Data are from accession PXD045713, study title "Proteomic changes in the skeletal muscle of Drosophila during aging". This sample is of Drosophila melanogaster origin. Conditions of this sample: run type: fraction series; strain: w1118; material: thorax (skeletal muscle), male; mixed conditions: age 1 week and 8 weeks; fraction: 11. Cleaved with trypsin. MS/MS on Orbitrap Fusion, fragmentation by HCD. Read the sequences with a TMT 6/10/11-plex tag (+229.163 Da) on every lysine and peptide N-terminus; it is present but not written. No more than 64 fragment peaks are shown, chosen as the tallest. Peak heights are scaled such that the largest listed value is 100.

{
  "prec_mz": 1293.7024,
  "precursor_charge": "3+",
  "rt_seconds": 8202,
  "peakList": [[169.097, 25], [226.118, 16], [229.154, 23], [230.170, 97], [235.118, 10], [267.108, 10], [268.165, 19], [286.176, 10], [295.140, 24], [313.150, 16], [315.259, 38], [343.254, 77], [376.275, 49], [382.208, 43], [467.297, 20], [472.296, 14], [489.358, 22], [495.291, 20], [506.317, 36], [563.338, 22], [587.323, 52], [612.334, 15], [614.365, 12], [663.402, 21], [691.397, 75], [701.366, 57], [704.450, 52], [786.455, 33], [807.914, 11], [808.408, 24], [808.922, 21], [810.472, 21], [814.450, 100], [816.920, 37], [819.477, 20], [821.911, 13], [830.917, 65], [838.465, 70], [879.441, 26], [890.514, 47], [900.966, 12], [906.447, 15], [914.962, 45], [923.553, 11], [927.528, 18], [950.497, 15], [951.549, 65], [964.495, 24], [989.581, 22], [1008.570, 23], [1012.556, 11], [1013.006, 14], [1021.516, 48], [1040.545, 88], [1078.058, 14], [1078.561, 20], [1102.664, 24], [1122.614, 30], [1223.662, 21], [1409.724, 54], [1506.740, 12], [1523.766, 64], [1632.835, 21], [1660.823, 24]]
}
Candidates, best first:
- LEDNLPEPQSIYLEGALAHESQILVADSQIK 90%
Modifications: only the fixed ones; Theoretical neutral mass: 3878.0719 Da; Error: +3.5 ppm; Matched intensity: 43%
Peak labels: y1 at 376.28, y2 at 489.36, y4 at 704.45, y5 at 819.48, y6 at 890.51, y7 at 989.58, y7^2 at 495.29, y8 at 1102.66, b1 at 343.25, b2 at 472.30, b3 at 587.32, b4 at 701.37, b5 at 814.45, b7 at 1040.55, y10-18^2 at 663.40, a1 at 315.26, a5 at 786.46, a7 at 1012.56, int PQS-18 at 295.14, int PQS at 313.15, intact tag at 230.17